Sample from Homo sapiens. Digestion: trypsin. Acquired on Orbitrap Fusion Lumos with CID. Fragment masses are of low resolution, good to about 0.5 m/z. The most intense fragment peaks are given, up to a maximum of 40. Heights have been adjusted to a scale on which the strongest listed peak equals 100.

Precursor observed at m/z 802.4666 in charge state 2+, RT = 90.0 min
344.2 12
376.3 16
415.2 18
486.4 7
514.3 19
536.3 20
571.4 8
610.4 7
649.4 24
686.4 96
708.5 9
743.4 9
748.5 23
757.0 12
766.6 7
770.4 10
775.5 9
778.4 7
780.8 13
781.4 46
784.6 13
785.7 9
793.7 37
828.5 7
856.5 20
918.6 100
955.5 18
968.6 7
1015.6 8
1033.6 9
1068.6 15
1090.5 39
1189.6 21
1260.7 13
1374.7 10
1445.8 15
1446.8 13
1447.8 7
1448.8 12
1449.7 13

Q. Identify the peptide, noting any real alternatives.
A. (+229.16)-NAVGDGIVLC(+57.02)K(+229.16)
Confidence: high
Could also be: none close

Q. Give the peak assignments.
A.
b1+	344.2
y1+	376.3
b2+	415.2
a3+	486.4
b3+	514.3
y2+	536.3
b4+	571.4
y3+	649.4
b5+	686.4
b6+	743.4
y4+	748.5
precursor-H2O++	793.7
a7+	828.5
b7+	856.5
y6+	918.6
b8+	955.5
y7-H2O+	1015.6
y7+	1033.6
b9+	1068.6
y8+	1090.5
y9+	1189.6
y10+	1260.7

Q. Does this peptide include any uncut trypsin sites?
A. Zero missed sites.